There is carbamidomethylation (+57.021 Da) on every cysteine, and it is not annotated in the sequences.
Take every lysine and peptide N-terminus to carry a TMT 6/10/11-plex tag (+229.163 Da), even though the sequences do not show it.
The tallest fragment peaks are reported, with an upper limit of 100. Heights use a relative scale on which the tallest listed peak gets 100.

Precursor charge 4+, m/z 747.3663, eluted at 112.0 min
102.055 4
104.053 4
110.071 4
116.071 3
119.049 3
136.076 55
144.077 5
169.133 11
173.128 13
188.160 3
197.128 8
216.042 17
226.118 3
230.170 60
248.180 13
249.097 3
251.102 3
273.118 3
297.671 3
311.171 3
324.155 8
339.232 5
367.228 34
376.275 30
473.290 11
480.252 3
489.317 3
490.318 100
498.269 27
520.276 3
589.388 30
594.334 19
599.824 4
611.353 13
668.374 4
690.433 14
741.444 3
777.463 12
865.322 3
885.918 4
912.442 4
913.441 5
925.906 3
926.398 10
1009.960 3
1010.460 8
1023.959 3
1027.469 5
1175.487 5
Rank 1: HMLGEDDY[+79.9663]TRPPEPVYSTVNK, likely; alternatively HMLGEDDYT[+79.9663]RPPEPVYSTVNK, long shot; alternatively HMLGEDDYTRPPEPVY[+79.9663]STVNK, long shot
Taxon: Mus musculus
Peak labels, assuming the first: 490.318 (y2); 230.170 (intact tag); 136.076 (immonium Y); 367.228 (b1); 589.388 (y3); 376.275 (y1); 498.269 (b2); 216.042 (immonium Y(ph)); 690.433 (y4); 611.353 (b3); 777.463 (y5); 169.133 (internal PV-CO); 473.290 (y2-NH3); 197.128 (internal PV); 324.155 (internal PPE); 1027.469 (b7); 913.441 (b6 13C); 339.232 (a1); 668.374 (b4); 912.442 (b6); 104.053 (immonium M); 110.071 (immonium H); 102.055 (immonium E); 1023.959 (b15++); 925.906 (b13++); 520.276 (internal PPEPV); 480.252 (internal RPPE); 251.102 (internal YS)

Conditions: Source species: Mus musculus. Sample conditions: method: TMT labelled, phosphopeptide enrichment, LC-MS/MS; extract: phosphotyrosine enrichment. The protein sample was treated with trypsin for digestion. The method of fragmentation was HCD.